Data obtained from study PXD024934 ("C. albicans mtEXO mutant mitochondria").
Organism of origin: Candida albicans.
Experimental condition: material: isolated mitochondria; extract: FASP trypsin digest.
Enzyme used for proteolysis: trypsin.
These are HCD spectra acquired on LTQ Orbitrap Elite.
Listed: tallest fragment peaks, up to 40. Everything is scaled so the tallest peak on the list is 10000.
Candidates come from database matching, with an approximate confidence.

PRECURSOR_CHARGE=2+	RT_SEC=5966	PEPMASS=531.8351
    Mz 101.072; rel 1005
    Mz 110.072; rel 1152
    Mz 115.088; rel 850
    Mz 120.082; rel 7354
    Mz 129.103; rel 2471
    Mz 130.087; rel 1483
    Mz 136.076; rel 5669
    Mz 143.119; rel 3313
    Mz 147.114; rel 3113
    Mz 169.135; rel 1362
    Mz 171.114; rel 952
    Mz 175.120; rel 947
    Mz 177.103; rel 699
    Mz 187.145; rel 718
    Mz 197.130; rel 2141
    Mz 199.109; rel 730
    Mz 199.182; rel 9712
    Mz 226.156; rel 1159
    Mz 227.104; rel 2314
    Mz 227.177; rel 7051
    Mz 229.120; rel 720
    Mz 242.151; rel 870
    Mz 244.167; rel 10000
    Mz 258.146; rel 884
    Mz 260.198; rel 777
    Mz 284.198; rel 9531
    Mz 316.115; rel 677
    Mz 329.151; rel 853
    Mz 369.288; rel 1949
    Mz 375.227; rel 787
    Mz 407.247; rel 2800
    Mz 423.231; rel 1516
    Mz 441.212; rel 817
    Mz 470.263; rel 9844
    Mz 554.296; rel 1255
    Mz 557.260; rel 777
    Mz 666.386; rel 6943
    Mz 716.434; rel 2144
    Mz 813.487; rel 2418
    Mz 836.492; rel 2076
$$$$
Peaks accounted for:
  147.114 y1
  244.167 y2
  470.263 y4
  666.386 y6
  836.492 y8
  227.177 b2
  284.198 b3
  129.103 y1-H2O
  130.087 y1-NH3
  226.156 y2-H2O
  199.182 a2
  143.119 internal LG-CO
  169.135 internal PV-CO
  171.114 internal LG
  197.130 internal PV
  199.109 internal PE-CO
  227.104 internal PE
Suggested sequence: LLGIPVPEPK (0.99)
PTMs: none | Mass error: +6.7 ppm | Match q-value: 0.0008 | Source protein: Mitochondrial import inner membrane translocase subunit TIM50 (TIM50, Q59W44) | Precursor neutral mass: 1061.656 Da
Another precursor seems to contribute: AAVEEGILPGGGTALIK, 3+, precursor 532.64. Ions: b3 242.151, y2 260.198, b6 557.260, y8 716.434, y9 813.487